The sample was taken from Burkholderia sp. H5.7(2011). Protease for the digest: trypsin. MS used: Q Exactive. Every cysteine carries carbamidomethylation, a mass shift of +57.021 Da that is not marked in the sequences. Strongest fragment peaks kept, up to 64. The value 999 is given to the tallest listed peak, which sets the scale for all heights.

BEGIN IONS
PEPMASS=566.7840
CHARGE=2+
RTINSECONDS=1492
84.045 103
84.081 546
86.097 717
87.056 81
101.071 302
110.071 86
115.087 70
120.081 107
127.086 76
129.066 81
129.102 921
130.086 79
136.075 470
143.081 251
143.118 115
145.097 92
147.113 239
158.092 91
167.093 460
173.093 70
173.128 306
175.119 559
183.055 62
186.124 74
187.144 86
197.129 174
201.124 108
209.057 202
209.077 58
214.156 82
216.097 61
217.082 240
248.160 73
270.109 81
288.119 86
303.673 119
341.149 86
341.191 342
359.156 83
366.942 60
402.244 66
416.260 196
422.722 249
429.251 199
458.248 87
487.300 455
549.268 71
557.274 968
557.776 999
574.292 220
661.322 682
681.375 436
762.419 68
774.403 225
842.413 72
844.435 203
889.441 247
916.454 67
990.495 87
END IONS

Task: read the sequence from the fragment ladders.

A precursor at m/z 566.7840 with charge 2+ means a neutral mass of 1131.553 Da.

y ladder as read from the C-terminus, with water plus a proton (19.018) as the base:
y1 175.119: +156.101 = R
y3 402.244: +227.125 = maybe A + R, or L/I + N, or Q + V; order not shown
y5 574.292: +172.048 = maybe D + G; order not shown
y6 661.322: +87.030 = S
y7 774.403: +113.081 = L/I
y8 889.441: +115.038 = D
y9 990.495: +101.054 = T
Delta (MH+ - last y): 142.07 = a mass that would fit A + A

Reading from the N-terminal end, the b series starts at a proton (1.007):
b2 143.081: +142.074 = a mass that would fit A + A
b4 359.156: +216.075 = maybe D + T, or E + S; order not shown

Together the steps give [142.074 Da]TDLS[172.048 Da][227.125 Da]R, with each open stretch written as its mass. L = Leu or Ile.

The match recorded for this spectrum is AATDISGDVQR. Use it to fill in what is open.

Gap 142.074 -> AA (142.074)
Gap 172.048 -> GD (172.048)
Gap 227.125 -> VQ (227.127)
Whole peptide: calculated 1131.552 Da, measured 1131.553.

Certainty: 0.99
Matched peaks: y1 = 175.12, y3 = 402.24, y5 = 574.29, y6 = 661.32, y7 = 774.40, y8 = 889.44, y9 = 990.50, b2 = 143.08, b4 = 359.16, y1-NH3 = 158.09, y5-NH3 = 557.27, b4-H2O = 341.15, a2 = 115.09, p-H2O++ = 557.78, internal ATD-H2O = 270.11, internal ATD = 288.12, imm Q-NH3 = 84.05, imm L/I = 86.10, imm Q = 101.07